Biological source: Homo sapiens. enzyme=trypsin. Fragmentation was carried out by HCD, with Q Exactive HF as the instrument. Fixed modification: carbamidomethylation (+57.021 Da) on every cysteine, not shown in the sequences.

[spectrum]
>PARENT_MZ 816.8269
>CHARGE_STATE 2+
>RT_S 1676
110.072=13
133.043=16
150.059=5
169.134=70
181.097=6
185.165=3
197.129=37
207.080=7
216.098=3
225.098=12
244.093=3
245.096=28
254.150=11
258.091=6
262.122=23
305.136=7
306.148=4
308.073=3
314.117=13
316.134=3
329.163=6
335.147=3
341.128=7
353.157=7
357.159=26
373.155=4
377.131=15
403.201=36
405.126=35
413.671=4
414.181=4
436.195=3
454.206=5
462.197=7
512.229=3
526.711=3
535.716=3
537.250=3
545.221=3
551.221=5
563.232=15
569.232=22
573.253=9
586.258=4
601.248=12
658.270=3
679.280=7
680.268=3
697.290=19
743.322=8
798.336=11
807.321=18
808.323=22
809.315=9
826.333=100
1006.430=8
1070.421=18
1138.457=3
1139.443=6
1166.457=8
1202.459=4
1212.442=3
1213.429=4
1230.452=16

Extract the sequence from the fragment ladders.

Precursor at m/z 816.8269 and 2+, hence neutral mass 1631.639 Da.

We read the y series from the C-terminus, starting from water plus a proton (19.018):
y1 150.059: +131.041 = M
y2 207.080: +57.021 = G
y3 306.148: +99.068 = V
y4 403.201: +97.053 = P
y5 563.232: +160.031 = C(+57.02)
y7 807.321: +244.089 = a mass that would fit D + E, or M(+15.99) + P
Gap from the last y ion to MH+: 825.33 = a gap of unknown composition

b ladder from the N-terminus, baseline proton = 1.007:
b2 225.098: +224.091 = a mass that would fit H + S
b3 353.157: +128.059 = Q
b4 454.206: +101.049 = T
b5 569.232: +115.026 = D
b6 697.290: +128.058 = Q
b7 826.333: +129.043 = E
b9 1070.421: +244.088 = a mass that would fit D + E, or M(+15.99) + P
b10 1230.452: +160.031 = C(+57.02)

That gives [224.091 Da]QTDQE[244.088 Da]CPVGM; these steps do not settle the rest.

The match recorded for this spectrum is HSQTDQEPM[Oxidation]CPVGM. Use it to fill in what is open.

224.091: HS, 224.091 by calculation
244.088: PM[Oxidation], 244.088 by calculation
The whole peptide comes to 1631.638 Da, against 1631.639 measured.

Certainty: 0.85
Alternatives: HSQTDQEP[Oxidation]MCPVGM (confidence 0.15)
Ions assigned under the best match:
110.072: Imm-H
133.043: Imm-C(cam)
150.059: y1
169.134: PV-CO internal
197.129: PV internal
207.080: y2
216.098: SQ internal
225.098: b2
244.093: DQ internal
245.096: PM[Oxidation] internal
254.150: PVG internal
258.091: CP internal
306.148: y3
308.073: M[Oxidation]C internal
335.147: b3-H2O
353.157: b3
357.159: CPV internal
403.201: y4
405.126: PM[Oxidation]C internal
413.671: b7 2+
414.181: CPVG internal
436.195: b4-H2O
454.206: b4
462.197: b8 2+
526.711: b9-H2O 2+
535.716: b9 2+
551.221: b5-H2O
563.232: y5
569.232: b5
601.248: PM[Oxidation]CPV internal
658.270: PM[Oxidation]CPVG internal
679.280: b6-H2O
680.268: b6-NH3
697.290: b6
743.322: y7-CH4SO
798.336: a7
807.321: y7
826.333: b7
1006.430: b9-CH4SO
1070.421: b9
1166.457: b10-CH4SO
1202.459: a10
1212.442: b10-H2O
1213.429: b10-NH3
1230.452: b10